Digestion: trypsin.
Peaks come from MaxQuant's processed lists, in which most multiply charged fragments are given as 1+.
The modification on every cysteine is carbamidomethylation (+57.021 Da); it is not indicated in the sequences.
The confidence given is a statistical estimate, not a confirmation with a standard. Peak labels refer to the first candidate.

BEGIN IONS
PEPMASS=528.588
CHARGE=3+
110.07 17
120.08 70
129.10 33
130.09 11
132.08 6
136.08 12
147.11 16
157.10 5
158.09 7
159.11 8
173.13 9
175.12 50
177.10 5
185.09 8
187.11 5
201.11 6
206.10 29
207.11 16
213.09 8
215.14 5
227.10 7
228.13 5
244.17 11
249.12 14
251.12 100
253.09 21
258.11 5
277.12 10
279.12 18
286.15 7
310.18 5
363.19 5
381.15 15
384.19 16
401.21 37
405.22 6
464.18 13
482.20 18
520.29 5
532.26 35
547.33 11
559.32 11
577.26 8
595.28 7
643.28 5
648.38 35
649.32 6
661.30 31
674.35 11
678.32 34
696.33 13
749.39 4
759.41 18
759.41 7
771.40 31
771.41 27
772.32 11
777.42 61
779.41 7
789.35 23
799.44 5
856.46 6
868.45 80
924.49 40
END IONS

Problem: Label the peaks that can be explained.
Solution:
y1 +R 175.12
y3 +PE 401.21
y3++ 201.11
y4 +M 532.26
y5 +E 661.30
y6 +Q 789.35
b2 +DH 253.09
b3 +Q 381.15
b4 +T 482.20
b5 +L 595.28
b6 +T 696.33
y1-NH3 158.09
y2-H2O 286.15
y3-NH3 384.19
y5-H2O 643.28
y6-NH3 772.32
b6-H2O 678.32
immonium H 110.07

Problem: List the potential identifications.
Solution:
1. DHQTLTVQEMPER, 99%

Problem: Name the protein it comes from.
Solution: DNA replication licensing factor MCM3 (LOC118269633, A0A2H1WWS3, Spodoptera frugiperda), residues 193 to 205 (not unique: other genes encoding it, 1).

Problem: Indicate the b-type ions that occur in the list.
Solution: b2, b3, b4, b5 and b6.

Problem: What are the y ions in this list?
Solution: y1, y3, y4, y5 and y6.